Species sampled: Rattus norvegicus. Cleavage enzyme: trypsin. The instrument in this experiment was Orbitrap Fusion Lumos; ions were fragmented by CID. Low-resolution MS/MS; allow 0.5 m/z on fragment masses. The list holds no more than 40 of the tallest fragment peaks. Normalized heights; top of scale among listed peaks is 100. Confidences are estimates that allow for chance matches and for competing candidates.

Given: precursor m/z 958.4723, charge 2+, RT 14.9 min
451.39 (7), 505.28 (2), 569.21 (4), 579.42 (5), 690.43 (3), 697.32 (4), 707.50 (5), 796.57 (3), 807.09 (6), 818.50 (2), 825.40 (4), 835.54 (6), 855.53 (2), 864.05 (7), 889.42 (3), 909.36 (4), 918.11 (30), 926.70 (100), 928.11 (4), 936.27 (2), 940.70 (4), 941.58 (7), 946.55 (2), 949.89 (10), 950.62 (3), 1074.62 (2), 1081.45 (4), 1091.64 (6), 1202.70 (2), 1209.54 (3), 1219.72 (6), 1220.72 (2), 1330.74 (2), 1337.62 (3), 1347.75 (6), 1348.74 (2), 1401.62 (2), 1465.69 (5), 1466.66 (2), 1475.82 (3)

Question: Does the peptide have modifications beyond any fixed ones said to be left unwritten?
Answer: Yes. Reportable: acetylation on the N-terminus, oxidation on M1 and a TMTpro tag on K12.

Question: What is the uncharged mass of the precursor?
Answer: With 1.00728 as the proton mass, (m/z − 1.00728) × 2 = 1914.930 Da.

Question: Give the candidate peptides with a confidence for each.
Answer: [+42.0106]-M[+15.9949]NHQQQQQQQQK[+304.2071] [0.99]

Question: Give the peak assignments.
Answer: 451.39 (y1 +K[+304.2071]), 579.42 (y2 +Q), 707.50 (y3 +Q), 835.54 (y4 +Q), 1091.64 (y6 +QQ), 1219.72 (y7 +Q), 1347.75 (y8 +Q), 1475.82 (y9 +Q), 807.09 (y10^2 +H), 864.05 (y11^2 +N), 569.21 (b4), 697.32 (b5 +Q), 825.40 (b6 +Q), 1081.45 (b8 +QQ), 1209.54 (b9 +Q), 1337.62 (b10 +Q), 1465.69 (b11 +Q), 690.43 (y3-NH3), 818.50 (y4-NH3), 946.55 (y5-NH3), 1074.62 (y6-NH3), 1202.70 (y7-NH3), 1330.74 (y8-NH3), 936.27 (b7-NH3), 1220.72 (y7 13C), 1348.74 (y8 13C), 1466.66 (b11 13C)

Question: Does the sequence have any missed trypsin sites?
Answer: Zero missed sites.

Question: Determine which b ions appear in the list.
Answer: b4, b5, b6, b8, b9, b10 and b11.

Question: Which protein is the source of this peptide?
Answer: Ubiquitin carboxyl-terminal hydrolase 7 (Usp7, Q4VSI4), residues 1 to 12.